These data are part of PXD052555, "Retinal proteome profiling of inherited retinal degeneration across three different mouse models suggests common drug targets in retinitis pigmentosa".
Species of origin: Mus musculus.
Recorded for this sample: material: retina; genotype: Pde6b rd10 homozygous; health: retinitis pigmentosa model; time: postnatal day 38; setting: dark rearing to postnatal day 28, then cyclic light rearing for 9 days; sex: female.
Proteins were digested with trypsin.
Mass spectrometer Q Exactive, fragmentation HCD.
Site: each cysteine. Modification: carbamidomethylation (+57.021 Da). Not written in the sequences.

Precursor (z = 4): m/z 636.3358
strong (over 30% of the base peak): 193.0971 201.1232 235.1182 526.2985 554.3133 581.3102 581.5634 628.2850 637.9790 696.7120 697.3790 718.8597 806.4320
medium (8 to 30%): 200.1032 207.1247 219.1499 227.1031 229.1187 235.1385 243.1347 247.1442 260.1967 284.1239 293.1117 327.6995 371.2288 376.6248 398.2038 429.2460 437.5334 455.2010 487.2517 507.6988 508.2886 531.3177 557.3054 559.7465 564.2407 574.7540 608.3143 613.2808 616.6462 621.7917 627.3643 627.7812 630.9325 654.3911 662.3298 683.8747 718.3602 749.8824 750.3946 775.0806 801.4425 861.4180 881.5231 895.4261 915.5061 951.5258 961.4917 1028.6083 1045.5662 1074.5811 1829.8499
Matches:
1. GYPHWPARIDELPEGAVKPPANK (fairly high)
PTMs: none | Precursor error: +0.5 ppm | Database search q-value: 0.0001 | From protein: Hepatoma-derived growth factor-related protein 3 (Hdgfl3, Q9JMG7) | Position in protein: 21-43 | Organism: Mus musculus | Neutral mass: 2541.314 Da | Order not shown by the fragments: G1-Y2, P3-H4, P6-L12, P13-E14, G15-A16, P20-K23
Interpreted peaks: 429.2460 y4, 526.2985 y5, 654.3911 y6, 327.6995 y6(2+), 881.5231 y9, 554.3133 y11(2+), 951.5258 y18(2+), 696.7120 y19(3+), 581.3102 y21(4+), 455.2010 b4, 718.3602 b12(2+), 895.4261 b16(2+), 193.0971 a2, 284.1239 internal-PEG, 581.5634 y21(4+) iso1, 718.8597 b12(2+) iso1